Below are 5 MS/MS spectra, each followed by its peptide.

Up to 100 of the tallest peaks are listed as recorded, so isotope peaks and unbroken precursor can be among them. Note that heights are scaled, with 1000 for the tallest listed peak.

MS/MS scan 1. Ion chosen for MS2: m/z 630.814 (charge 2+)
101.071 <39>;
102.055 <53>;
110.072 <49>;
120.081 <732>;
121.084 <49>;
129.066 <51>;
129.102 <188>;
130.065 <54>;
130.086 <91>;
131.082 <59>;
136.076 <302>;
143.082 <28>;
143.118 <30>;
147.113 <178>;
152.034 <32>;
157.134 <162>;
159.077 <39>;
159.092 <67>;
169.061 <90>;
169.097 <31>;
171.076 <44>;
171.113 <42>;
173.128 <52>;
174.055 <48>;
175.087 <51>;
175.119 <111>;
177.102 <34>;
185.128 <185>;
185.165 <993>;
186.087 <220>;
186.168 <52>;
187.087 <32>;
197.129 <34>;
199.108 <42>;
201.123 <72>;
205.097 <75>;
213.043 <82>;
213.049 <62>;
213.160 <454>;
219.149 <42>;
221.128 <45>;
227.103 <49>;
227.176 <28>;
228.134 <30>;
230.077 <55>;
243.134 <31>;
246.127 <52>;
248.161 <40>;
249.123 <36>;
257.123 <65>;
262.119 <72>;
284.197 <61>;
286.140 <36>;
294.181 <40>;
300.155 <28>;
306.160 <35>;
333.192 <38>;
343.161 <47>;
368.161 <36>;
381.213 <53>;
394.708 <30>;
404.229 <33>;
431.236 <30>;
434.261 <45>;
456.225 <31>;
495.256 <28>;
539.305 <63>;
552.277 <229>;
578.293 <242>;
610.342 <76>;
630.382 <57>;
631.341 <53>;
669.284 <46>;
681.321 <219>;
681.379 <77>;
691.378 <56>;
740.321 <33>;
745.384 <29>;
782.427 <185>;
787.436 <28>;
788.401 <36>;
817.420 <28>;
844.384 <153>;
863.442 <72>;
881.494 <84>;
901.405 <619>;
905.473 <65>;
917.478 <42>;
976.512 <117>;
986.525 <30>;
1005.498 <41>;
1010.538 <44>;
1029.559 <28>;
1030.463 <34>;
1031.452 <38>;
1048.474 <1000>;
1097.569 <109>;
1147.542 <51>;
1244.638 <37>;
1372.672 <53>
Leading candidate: LVFGYEGNSFK
Match confidence: near certain, 99%
Bonds covered: 10 of 10 | Observed mass: 1259.613 Da
What each peak is: 147.113 is y1; 294.181 is y2; 381.213 is y3; 495.256 is y4; 552.277 is y5; 681.321 is y6; 844.384 is y7; 901.405 is y8; 1048.474 is y9; 1147.542 is y10; 213.160 is b2; 129.102 is y1-H2O; 130.086 is y1-NH3; 1030.463 is y9-H2O; 1031.452 is y9-NH3; 185.165 is a2; 177.102 is FG-CO internal; 205.097 is FG internal; 368.161 is FGY internal; 102.055 is imm(E); 120.081 is imm(F); 136.076 is imm(Y); 121.084 is imm(F) iso1; 186.168 is a2 iso1

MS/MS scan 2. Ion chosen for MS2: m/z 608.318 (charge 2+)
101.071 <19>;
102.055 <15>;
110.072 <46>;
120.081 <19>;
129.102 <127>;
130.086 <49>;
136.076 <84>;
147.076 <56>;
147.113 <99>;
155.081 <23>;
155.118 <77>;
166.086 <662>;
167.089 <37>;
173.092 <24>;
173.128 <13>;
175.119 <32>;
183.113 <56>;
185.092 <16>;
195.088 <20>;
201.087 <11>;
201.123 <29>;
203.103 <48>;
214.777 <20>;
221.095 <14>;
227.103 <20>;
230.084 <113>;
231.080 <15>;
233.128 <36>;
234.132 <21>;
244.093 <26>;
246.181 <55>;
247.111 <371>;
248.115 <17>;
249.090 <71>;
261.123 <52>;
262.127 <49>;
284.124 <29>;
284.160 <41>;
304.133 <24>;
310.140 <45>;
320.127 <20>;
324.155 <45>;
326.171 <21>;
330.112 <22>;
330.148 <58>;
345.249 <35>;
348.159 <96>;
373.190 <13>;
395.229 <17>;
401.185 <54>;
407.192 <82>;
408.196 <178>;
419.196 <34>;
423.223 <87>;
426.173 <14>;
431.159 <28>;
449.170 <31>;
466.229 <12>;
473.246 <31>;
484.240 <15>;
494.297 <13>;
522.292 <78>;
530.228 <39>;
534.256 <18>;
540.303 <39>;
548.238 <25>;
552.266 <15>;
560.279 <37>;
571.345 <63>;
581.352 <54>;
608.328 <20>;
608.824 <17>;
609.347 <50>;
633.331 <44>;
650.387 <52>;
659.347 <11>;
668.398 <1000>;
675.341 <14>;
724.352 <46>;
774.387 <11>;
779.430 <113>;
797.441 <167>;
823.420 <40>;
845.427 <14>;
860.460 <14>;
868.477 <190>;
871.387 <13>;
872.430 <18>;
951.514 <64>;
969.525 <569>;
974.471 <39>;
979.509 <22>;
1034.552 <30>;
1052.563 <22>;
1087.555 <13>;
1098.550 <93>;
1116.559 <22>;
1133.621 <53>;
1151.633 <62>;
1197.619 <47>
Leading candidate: VM(ox)TAEPPEVVK
Match confidence: near certain, 99%
Bonds covered: 9 of 10 | Observed mass: 1214.621 Da
What each peak is: 147.113 is y1; 246.181 is y2; 345.249 is y3; 571.345 is y5; 668.398 is y6; 797.441 is y7; 868.477 is y8; 969.525 is y9; 1116.559 is y10; 247.111 is b2; 348.159 is b3; 419.196 is b4; 548.238 is b5; 871.387 is b8; 129.102 is y1-H2O; 130.086 is y1-NH3; 650.387 is y6-H2O; 779.430 is y7-H2O; 951.514 is y9-H2O; 1052.563 is y10-CH4SO; 1098.550 is y10-H2O; 183.113 is b2-CH4SO; 284.160 is b3-CH4SO; 330.148 is b3-H2O; 401.185 is b4-H2O; 484.240 is b5-CH4SO; 530.228 is b5-H2O; 155.081 is TA-H2O internal; 173.092 is TA internal; 201.087 is AE internal; 221.095 is M(ox)T-CO internal; 227.103 is EP internal; 231.080 is M(ox)T-H2O internal; 249.090 is M(ox)T internal; 320.127 is M(ox)TA internal; 324.155 is EPP internal; 326.171 is PEV internal; 423.223 is PPEV internal; 449.170 is M(ox)TAE internal; 522.292 is PPEVV internal; 102.055 is imm(E); 248.115 is b2 iso1

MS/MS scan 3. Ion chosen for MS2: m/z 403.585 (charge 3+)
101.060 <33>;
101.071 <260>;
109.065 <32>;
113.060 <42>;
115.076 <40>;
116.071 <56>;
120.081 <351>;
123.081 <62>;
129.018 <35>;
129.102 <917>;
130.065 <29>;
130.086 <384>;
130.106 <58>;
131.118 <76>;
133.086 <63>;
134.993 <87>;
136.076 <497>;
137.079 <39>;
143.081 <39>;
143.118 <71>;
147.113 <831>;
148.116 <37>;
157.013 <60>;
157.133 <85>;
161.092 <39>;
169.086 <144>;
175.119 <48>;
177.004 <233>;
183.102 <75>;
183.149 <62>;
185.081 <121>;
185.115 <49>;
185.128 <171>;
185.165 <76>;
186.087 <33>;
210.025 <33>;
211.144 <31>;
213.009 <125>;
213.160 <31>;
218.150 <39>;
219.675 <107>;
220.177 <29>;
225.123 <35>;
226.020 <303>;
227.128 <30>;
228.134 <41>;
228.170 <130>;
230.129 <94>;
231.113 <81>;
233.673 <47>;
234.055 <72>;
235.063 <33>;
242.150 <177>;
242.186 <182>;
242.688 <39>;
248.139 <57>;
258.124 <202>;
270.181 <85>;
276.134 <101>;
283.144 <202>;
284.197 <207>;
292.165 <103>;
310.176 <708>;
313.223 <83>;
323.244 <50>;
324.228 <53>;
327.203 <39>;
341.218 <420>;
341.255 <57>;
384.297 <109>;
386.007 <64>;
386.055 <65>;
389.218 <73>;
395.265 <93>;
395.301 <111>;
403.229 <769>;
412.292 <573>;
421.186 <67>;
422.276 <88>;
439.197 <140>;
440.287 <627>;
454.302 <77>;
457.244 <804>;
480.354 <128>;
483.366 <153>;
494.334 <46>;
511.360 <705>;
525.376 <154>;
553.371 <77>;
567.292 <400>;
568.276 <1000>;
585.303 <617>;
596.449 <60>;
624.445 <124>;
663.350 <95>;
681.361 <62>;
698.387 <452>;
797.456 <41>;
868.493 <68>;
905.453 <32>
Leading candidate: VKLAVLQFYK
Match confidence: near certain, 99%
Bonds covered: 8 of 9 | Observed mass: 1207.733 Da
What each peak is: 147.113 is y1; 310.176 is y2; 457.244 is y3; 585.303 is y4; 698.387 is y5; 797.456 is y6; 868.493 is y7; 228.170 is b2; 341.255 is b3; 412.292 is b4; 511.360 is b5; 624.445 is b6; 129.102 is y1-H2O; 130.086 is y1-NH3; 292.165 is y2-H2O; 567.292 is y4-H2O; 568.276 is y4-NH3; 681.361 is y5-NH3; 211.144 is b2-NH3; 323.244 is b3-H2O; 324.228 is b3-NH3; 395.265 is b4-NH3; 494.334 is b5-NH3; 384.297 is a4; 483.366 is a5; 596.449 is a6; 157.133 is LA-CO internal; 185.128 is LA internal; 185.165 is VL-CO internal; 213.160 is VL internal; 242.150 is LQ internal; 242.186 is KL internal; 248.139 is QF-CO internal; 276.134 is QF internal; 284.197 is LAV internal; 313.223 is KLA internal; 341.218 is VLQ internal; 389.218 is LQF internal; 439.197 is QFY internal; 101.071 is imm(Q); 120.081 is imm(F); 136.076 is imm(Y); 130.106 is y1-H2O iso1; 137.079 is imm(Y) iso1; 148.116 is y1 iso1

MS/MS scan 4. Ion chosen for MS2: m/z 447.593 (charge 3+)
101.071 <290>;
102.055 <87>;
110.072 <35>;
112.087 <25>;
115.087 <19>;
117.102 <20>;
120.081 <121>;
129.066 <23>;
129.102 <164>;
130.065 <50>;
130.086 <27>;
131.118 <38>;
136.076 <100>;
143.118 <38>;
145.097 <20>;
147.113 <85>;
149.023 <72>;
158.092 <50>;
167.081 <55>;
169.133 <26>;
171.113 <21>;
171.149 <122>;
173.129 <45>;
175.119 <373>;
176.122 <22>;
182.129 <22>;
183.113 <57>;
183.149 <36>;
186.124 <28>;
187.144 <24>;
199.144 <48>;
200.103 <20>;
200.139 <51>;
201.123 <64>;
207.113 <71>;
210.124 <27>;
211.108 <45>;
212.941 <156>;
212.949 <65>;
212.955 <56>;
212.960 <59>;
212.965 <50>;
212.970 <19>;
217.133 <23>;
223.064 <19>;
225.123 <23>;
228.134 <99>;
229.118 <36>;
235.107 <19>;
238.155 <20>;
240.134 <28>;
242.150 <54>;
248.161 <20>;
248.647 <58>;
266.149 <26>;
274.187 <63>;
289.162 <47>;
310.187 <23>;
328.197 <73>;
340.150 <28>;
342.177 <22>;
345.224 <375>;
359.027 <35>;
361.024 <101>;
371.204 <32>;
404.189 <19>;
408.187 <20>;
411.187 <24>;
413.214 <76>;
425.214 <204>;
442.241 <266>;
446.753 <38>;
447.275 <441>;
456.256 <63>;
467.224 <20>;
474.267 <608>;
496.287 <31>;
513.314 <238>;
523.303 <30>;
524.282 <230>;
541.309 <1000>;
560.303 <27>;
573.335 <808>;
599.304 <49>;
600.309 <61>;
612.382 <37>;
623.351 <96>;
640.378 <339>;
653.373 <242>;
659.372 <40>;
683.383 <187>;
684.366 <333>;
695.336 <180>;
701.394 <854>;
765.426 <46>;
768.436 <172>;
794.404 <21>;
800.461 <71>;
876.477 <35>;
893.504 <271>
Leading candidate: KAQNVVQVEAVR
Match confidence: near certain, 99%
Bonds covered: 10 of 11 | Observed mass: 1339.757 Da
What each peak is: 175.119 is y1; 274.187 is y2; 345.224 is y3; 474.267 is y4; 573.335 is y5; 701.394 is y6; 800.461 is y7; 200.139 is b2; 328.197 is b3; 442.241 is b4; 541.309 is b5; 640.378 is b6; 768.436 is b7; 158.092 is y1-NH3; 456.256 is y4-H2O; 683.383 is y6-H2O; 684.366 is y6-NH3; 182.129 is b2-H2O; 183.113 is b2-NH3; 310.187 is b3-H2O; 425.214 is b4-NH3; 523.303 is b5-H2O; 524.282 is b5-NH3; 623.351 is b6-NH3; 513.314 is a5; 612.382 is a6; 143.118 is AV-CO internal; 171.113 is AV internal; 171.149 is VV-CO internal; 199.144 is VV internal; 200.103 is AQ internal; 201.123 is VE-CO internal; 211.108 is VE-H2O internal; 228.134 is VQ internal; 229.118 is VE internal; 342.177 is QNV internal; 413.214 is AQNV internal; 101.071 is imm(Q); 102.055 is imm(E); 112.087 is imm(R-NH3); 176.122 is y1 iso1

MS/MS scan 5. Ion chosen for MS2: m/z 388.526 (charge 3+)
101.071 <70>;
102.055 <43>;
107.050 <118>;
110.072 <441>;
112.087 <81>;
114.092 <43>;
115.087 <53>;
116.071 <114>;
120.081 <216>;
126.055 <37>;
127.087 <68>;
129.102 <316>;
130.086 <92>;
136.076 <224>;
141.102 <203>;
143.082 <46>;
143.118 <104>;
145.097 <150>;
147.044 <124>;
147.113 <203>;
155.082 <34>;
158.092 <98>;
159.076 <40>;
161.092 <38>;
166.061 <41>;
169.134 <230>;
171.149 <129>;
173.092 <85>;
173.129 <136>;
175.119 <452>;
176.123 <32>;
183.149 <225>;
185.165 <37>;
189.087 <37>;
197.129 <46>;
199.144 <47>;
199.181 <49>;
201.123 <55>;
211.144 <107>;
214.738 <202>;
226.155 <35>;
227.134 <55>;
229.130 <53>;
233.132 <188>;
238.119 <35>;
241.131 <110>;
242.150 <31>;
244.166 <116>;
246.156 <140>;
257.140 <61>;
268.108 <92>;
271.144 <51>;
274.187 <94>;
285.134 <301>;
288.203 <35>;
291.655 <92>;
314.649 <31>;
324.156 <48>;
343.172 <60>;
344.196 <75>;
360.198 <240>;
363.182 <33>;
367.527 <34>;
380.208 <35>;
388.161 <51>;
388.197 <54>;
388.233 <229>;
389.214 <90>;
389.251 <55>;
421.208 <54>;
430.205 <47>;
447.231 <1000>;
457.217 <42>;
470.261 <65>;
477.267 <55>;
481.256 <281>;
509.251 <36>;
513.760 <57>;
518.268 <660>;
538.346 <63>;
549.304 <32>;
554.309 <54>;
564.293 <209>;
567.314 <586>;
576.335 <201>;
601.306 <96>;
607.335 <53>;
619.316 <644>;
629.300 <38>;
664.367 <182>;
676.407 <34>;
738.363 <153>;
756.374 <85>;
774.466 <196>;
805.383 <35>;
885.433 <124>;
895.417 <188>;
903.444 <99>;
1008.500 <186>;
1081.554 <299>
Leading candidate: M(ox)IFHTASNAR
Match confidence: near certain, 99%
Bonds covered: 8 of 9 | Observed mass: 1162.556 Da
What each peak is: 175.119 is y1; 246.156 is y2; 360.198 is y3; 447.231 is y4; 518.268 is y5; 619.316 is y6; 756.374 is y7; 903.444 is y8; 158.092 is y1-NH3; 229.130 is y2-NH3; 343.172 is y3-NH3; 430.205 is y4-NH3; 601.306 is y6-H2O; 738.363 is y7-H2O; 885.433 is y8-H2O; 197.129 is b2-CH4SO; 344.196 is b3-CH4SO; 481.256 is b4-CH4SO; 314.649 is b5-H2O²⁺; 233.132 is a2; 457.217 is FHTA internal; 110.072 is imm(H); 112.087 is imm(R-NH3); 120.081 is imm(F); 176.123 is y1 iso1

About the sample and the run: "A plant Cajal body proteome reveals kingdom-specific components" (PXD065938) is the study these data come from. Sample species: Nicotiana benthamiana. The proteins underwent trypsin digestion. Note that fragments of known charge are reported as if singly charged.